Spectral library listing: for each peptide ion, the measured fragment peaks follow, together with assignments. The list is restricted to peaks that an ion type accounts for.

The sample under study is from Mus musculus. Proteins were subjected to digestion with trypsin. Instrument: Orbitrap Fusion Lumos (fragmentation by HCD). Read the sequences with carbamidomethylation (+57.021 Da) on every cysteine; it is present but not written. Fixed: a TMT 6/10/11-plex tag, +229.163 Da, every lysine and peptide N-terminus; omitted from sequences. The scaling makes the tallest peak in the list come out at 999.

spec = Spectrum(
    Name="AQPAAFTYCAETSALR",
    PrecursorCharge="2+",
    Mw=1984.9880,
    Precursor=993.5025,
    productMz=[120.081, 136.075, 158.092, 169.097, 175.119, 230.170, 240.134, 273.212, 288.203, 301.207, 401.271, 429.266, 547.320, 597.356, 668.392, 815.462, 898.496, 916.509, 984.985, 1070.489, 1079.569, 1171.540, 1318.606, 1389.647, 1439.687, 1460.679, 1557.734, 1668.767, 1685.797],
    I=[117, 575, 65, 68, 538, 775, 92, 321, 140, 666, 219, 613, 218, 217, 210, 147, 104, 82, 75, 133, 101, 264, 134, 199, 81, 114, 999, 93, 169],
    ann=["immonium F", "immonium Y", "y1-NH3", "internal-PA", "y1", "whole tag", "internal-PAA", "a1", "y2", "b1", "a2", "b2", "y5", "b4", "b5", "b6", "b7-H2O", "b7", "precursor-NH3++", "y9", "b8", "y10", "y11", "y12", "b11", "y13", "y14", "y15-NH3", "y15"]
)
Estimated confidence: 99%

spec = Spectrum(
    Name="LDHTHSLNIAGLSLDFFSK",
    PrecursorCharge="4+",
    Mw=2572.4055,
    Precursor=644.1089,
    productMz=[120.081, 173.128, 201.123, 229.118, 230.170, 235.108, 316.150, 376.276, 408.221, 417.227, 451.738, 458.281, 460.743, 463.308, 508.280, 517.285, 565.302, 574.307, 592.365, 595.341, 610.376, 630.849, 666.367, 685.873, 686.367, 694.878, 751.420, 757.444, 785.931, 794.936, 833.446, 872.471, 908.992, 920.478, 985.554, 1147.605],
    I=[611, 79, 72, 30, 209, 53, 58, 353, 31, 71, 125, 133, 165, 780, 132, 96, 115, 999, 40, 76, 448, 375, 235, 44, 44, 450, 71, 178, 154, 39, 94, 162, 89, 29, 33, 59],
    ann=["immonium F", "internal-SL-CO", "internal-SL", "internal-LD", "whole tag", "internal-FS", "internal-SLD", "y1", "b5-H2O++", "b5++", "b6-H2O++", "b2", "b6++", "y2", "b7-H2O++", "b7++", "b8-H2O++", "b8++", "y3-H2O", "b3", "y3", "b9++", "b10++", "b11-H2O++", "b11-NH3++", "b11++", "b12++", "y4", "b13-H2O++", "b13++", "b5", "y5", "b15++", "b6", "y6", "b8"]
)
Estimated confidence: 99%

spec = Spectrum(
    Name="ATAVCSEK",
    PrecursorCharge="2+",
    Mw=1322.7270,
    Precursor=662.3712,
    productMz=[230.170, 273.212, 301.207, 374.260, 376.276, 402.255, 445.297, 455.281, 473.292, 505.318, 544.366, 572.360, 592.350, 653.365, 704.396, 732.391, 734.367, 752.380, 791.428, 819.421, 851.449, 920.469, 922.485, 948.464, 1023.532],
    I=[999, 188, 288, 97, 466, 269, 109, 40, 402, 172, 67, 381, 228, 111, 95, 152, 38, 474, 35, 142, 234, 56, 266, 175, 336],
    ann=["whole tag", "a1", "b1", "a2", "y1", "b2", "a3", "b3-H2O", "b3", "y2", "a4", "b4", "y3", "precursor-H2O++", "a5", "b5", "y4-H2O", "y4", "a6", "b6", "y5", "a7", "y6", "b7", "y7"]
)
Estimated confidence: 99%

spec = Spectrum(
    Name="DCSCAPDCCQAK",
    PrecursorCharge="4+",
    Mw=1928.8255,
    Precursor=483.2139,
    productMz=[133.043, 185.092, 213.087, 230.170, 276.065, 289.097, 321.069, 345.197, 373.118, 376.276, 439.707, 447.313, 477.233, 505.228, 533.148, 554.260, 558.345, 564.265, 574.249, 575.372, 592.260, 661.209, 661.281, 718.376, 724.296, 734.280, 735.402, 752.291, 795.333, 823.328, 878.406, 895.433, 993.433, 1010.460, 1035.407],
    I=[415, 120, 277, 368, 62, 47, 50, 272, 286, 999, 49, 999, 182, 608, 76, 102, 344, 207, 267, 299, 380, 41, 653, 94, 331, 50, 191, 488, 137, 334, 50, 163, 41, 169, 54],
    ann=["immonium C(cam)", "internal-PD-CO", "internal-PD", "whole tag", "internal-DC", "internal-CQ", "internal-CC", "b1", "internal-PDC", "y1", "y5-NH3++", "y2", "a2", "b2", "internal-PDCC", "y7++", "y3-NH3", "a3", "b3-H2O", "y3", "b3", "internal-PDCCQ", "y9-NH3++", "y4-NH3", "a4", "b4-H2O", "y4", "b4", "a5", "b5", "y5-NH3", "y5", "y6-NH3", "y6", "b7"]
)
Estimated confidence: 99%

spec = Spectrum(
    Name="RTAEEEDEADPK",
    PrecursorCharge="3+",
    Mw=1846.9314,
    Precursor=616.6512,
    productMz=[230.170, 237.168, 245.077, 344.203, 376.276, 408.724, 473.246, 473.328, 521.754, 530.759, 541.330, 581.283, 586.275, 588.356, 595.281, 610.648, 630.799, 659.394, 670.372, 679.307, 687.398, 688.312, 770.425, 788.438, 799.414, 816.440, 903.462, 917.489, 928.457, 945.483, 1043.484, 1060.510, 1161.556, 1172.526, 1189.552, 1232.593, 1260.590, 1357.605, 1358.594, 1375.616],
    I=[83, 125, 36, 46, 135, 67, 87, 999, 33, 563, 47, 118, 17, 59, 260, 52, 72, 49, 87, 46, 24, 415, 14, 51, 84, 32, 29, 28, 29, 36, 53, 135, 25, 13, 71, 20, 22, 17, 23, 184],
    ann=["whole tag", "y2++", "internal-ED", "b4++", "y1", "b5++", "b6++", "y2", "b7-H2O++", "b7++", "b3-NH3", "y8++", "b8-H2O++", "y3", "b8++", "precursor-H2O+++", "b9++", "y4", "b4-NH3", "b10-H2O++", "b4", "b10++", "y5-H2O", "y5", "b5-NH3", "b5", "y6", "a6", "b6-NH3", "b6", "b7-NH3", "b7", "y8", "b8-NH3", "b8", "a9", "b9", "b10-H2O", "b10-NH3", "b10"]
)
Estimated confidence: 99%

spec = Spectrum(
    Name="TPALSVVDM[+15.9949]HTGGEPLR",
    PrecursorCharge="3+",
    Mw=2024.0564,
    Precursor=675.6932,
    productMz=[169.097, 175.119, 221.103, 230.170, 239.113, 282.181, 285.101, 303.223, 331.218, 368.229, 369.213, 385.256, 424.722, 433.728, 471.313, 499.308, 571.320, 584.397, 612.392, 628.341, 671.429, 681.413, 699.424, 711.378, 729.389, 770.498, 780.481, 798.492, 848.436, 866.448, 897.561, 949.485, 1012.588, 1013.590, 1064.511, 1065.515, 1095.624, 1163.580, 1164.582],
    I=[91, 308, 137, 311, 73, 70, 70, 172, 495, 252, 63, 512, 150, 140, 64, 529, 107, 121, 500, 893, 70, 546, 967, 96, 999, 153, 128, 522, 71, 342, 136, 295, 520, 521, 383, 425, 185, 194, 257],
    ann=["internal-PA", "y1", "internal-HT-H2O", "whole tag", "internal-HT", "internal-PAL", "internal-M[+15.9949]H", "a1", "b1", "y3-NH3", "internal-PALS", "y3", "y8-H2O++", "y8++", "a3", "b3", "y5", "a4", "b4", "y6", "a5", "b5-H2O", "b5", "y7-H2O", "y7", "a6", "b6-H2O", "b6", "y8-H2O", "y8", "b7", "y9-CH4SO", "b8", "b8 isotope", "y10-CH4SO", "y10-CH4SO isotope", "b9-CH4SO", "y11-CH4SO", "y11-CH4SO isotope"]
)
Estimated confidence: 99%